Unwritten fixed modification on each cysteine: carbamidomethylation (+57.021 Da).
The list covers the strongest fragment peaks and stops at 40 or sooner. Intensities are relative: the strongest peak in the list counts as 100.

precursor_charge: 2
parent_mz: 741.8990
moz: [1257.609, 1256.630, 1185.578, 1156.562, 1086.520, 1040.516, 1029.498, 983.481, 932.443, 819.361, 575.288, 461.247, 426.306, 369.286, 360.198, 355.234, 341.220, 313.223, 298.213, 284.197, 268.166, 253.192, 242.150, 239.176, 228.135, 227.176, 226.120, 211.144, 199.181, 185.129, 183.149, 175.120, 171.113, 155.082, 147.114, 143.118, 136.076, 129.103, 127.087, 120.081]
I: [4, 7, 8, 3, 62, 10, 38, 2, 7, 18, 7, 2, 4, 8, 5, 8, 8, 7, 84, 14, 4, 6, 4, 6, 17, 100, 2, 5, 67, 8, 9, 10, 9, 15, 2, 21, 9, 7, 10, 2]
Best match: LLAVGPLS[Formyl]ENTGQR (fairly confident)
Mods: formylation on S8; Elemental formula: C63H107N19O22; Precursor error: -0.2 ppm; Intensity explained: 87%; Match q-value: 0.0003; Species: Sordaria macrospora
Fragment matches: 127.087 -> int GP-CO, 143.118 -> int AV-CO, 155.082 -> int GP, 171.113 -> int AV, 175.120 -> y(1), 183.149 -> int PL-CO, 185.129 -> int LA, 199.181 -> a(2), 211.144 -> int PL, 227.176 -> b(2), 228.135 -> int AVG, 268.166 -> int GPL, 284.197 -> int LAV, 298.213 -> b(3), 341.220 -> int LAVG, 360.198 -> y(3), 461.247 -> y(4), 575.288 -> y(5), 819.361 -> y(7), 932.443 -> y(8), 1029.498 -> y(9), 1086.520 -> y(10), 1185.578 -> y(11), 1256.630 -> y(12)

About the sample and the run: The sample was taken from Sordaria macrospora. Digest: trypsin. MS/MS acquired on Q Exactive HF. Fragments with a clear isotope pattern were recalculated as singly charged ions.